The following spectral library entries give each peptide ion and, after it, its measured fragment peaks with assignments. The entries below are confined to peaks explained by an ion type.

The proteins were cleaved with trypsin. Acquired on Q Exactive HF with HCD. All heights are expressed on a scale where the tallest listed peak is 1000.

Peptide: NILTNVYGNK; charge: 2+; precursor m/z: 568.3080
- 129.102	183 <y(1)-H2O>
- 130.086	130 <y(1)-NH3>
- 136.075	94 <imm Y>
- 147.112	178 <y(1)>
- 200.139	1000 <a(2)>
- 211.107	22 <b(2)-NH3>
- 215.138	29 <internal-LT>
- 216.097	39 <internal-TN>
- 228.133	303 <b(2)>
- 244.128	41 <y(2)-NH3>
- 261.155	41 <y(2)>
- 311.170	41 <internal-LTN-H2O>
- 315.165	48 <internal-TNV>
- 318.176	141 <y(3)>
- 329.181	39 <internal-LTN>
- 339.165	31 <y(6)-NH3++>
- 341.217	121 <b(3)>
- 428.248	52 <internal-LTNV>
- 481.238	166 <y(4)>
- 580.307	52 <y(5)>
- 677.322	22 <y(6)-NH3>
- 694.348	90 <y(6)>
- 795.396	204 <y(7)>
- 890.466	31 <y(8)-H2O>
- 908.480	328 <y(8)>
How sure: 99%

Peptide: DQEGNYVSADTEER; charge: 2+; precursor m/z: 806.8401
- 175.119	363 <y(1)>
- 227.066	291 <b(2)-NH3>
- 244.093	882 <b(2)>
- 304.162	278 <y(2)>
- 527.176	428 <b(5)-NH3>
- 534.253	534 <y(4)>
- 720.316	276 <y(6)>
- 906.417	1000 <y(8)>
- 1069.478	630 <y(9)>
- 1240.542	527 <y(11)>
How sure: 99%

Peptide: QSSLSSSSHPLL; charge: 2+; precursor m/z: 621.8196
- 110.072	512 <imm H>
- 188.103	260 <a(2)>
- 198.087	236 <b(2)-H2O>
- 199.071	195 <b(2)-NH3>
- 216.098	425 <b(2)>
- 312.131	182 <internal-SSH>
- 342.239	653 <y(3)>
- 442.199	235 <b(9)-H2O++>
- 612.815	205 <p-H2O++>
- 653.365	163 <y(6)>
- 740.392	285 <y(7)>
- 827.425	1000 <y(8)>
- 1027.541	325 <y(10)>
- 1114.576	184 <y(11)>
How sure: 99%

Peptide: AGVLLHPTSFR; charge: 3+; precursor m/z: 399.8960
- 101.071	70 <a(2)>
- 110.071	505 <imm H>
- 120.081	230 <imm F>
- 129.066	56 <b(2)>
- 129.102	159 <internal-GV-CO>
- 157.097	39 <internal-GV>
- 158.092	26 <y(1)-NH3>
- 175.119	89 <y(1)>
- 185.165	63 <internal-VL-CO>
- 213.160	28 <internal-VL>
- 223.155	42 <internal-LH-CO>
- 228.134	38 <b(3)>
- 235.118	44 <internal-HP>
- 251.150	172 <internal-LH>
- 270.180	117 <internal-GVL>
- 304.163	67 <y(5)++>
- 305.161	26 <y(2)-NH3>
- 363.687	86 <y(6)-H2O++>
- 364.233	105 <internal-LLH>
- 372.692	274 <y(6)++>
- 409.220	32 <y(3)>
- 429.234	29 <y(7)++>
- 485.777	44 <y(8)++>
- 510.266	77 <y(4)>
- 563.821	28 <y(10)++>
- 564.320	31 <y(10)++ isotope>
- 589.308	35 <y(5)-H2O>
- 607.319	1000 <y(5)>
- 744.378	206 <y(6)>
- 857.460	79 <y(7)>
- 970.545	46 <y(8)>
How sure: 99%